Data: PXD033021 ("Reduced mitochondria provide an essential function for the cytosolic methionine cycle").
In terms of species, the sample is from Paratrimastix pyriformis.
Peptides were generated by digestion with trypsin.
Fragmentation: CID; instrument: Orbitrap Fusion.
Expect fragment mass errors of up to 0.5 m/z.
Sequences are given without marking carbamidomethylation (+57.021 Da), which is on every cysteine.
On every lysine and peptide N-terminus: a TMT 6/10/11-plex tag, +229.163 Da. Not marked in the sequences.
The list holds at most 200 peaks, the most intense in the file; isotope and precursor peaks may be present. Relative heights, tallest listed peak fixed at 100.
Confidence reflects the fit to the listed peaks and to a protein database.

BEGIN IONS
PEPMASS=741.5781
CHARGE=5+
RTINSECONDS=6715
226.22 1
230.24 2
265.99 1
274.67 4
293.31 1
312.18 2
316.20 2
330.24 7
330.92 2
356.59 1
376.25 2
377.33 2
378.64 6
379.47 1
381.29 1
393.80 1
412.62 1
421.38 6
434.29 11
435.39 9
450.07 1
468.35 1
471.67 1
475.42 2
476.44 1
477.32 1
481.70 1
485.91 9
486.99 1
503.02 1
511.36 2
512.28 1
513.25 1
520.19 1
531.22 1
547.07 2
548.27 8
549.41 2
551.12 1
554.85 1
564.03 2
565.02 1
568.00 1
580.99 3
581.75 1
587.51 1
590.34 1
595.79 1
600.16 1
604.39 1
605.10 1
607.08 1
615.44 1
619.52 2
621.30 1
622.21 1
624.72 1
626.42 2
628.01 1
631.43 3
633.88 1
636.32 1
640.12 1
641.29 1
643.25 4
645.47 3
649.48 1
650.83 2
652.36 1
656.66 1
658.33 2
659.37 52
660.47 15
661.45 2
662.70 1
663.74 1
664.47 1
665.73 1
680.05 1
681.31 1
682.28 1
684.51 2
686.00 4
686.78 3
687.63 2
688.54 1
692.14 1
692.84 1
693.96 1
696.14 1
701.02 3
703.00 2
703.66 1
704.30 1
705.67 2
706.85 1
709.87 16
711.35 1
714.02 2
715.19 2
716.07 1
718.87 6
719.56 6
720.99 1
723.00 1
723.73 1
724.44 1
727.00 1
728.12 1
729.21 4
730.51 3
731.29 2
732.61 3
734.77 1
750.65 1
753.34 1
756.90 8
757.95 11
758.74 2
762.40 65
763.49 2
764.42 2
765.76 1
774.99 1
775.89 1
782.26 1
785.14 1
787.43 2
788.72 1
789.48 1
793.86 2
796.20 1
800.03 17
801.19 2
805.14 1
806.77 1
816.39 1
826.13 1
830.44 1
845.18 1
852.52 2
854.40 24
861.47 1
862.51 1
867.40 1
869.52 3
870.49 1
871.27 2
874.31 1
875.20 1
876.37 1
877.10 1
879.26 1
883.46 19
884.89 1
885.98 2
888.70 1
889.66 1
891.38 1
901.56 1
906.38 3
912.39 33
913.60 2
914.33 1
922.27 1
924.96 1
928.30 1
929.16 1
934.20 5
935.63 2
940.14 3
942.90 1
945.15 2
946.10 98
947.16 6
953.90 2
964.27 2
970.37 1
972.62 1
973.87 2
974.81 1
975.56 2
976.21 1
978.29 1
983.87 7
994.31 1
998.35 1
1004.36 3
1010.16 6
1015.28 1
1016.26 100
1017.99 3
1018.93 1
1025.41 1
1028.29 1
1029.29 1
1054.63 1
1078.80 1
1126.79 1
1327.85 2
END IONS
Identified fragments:
y1 376.25
b1 377.33
b2 434.29
b7 2+ 485.91
a4 631.43
b4 659.37
b4 13C 660.47
y17 3+ 756.90
y18 3+ 800.03
b6-NH3 852.52
y19 3+ 854.40
b6 869.52
b6 13C 870.49
y20 3+ 883.46
y21 3+ 912.39
y22 3+ 946.10
y24 3+ 1016.26
Candidate peptides:
1. FGPQPITSSYEIVEADYVACHHPSYIHK (98%)
Elemental formula: C164[13C]8H253N39[15N]2O48S
Matched intensity: 50%
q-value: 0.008
Organism: Paratrimastix pyriformis
Neutral mass: 3702.854 Da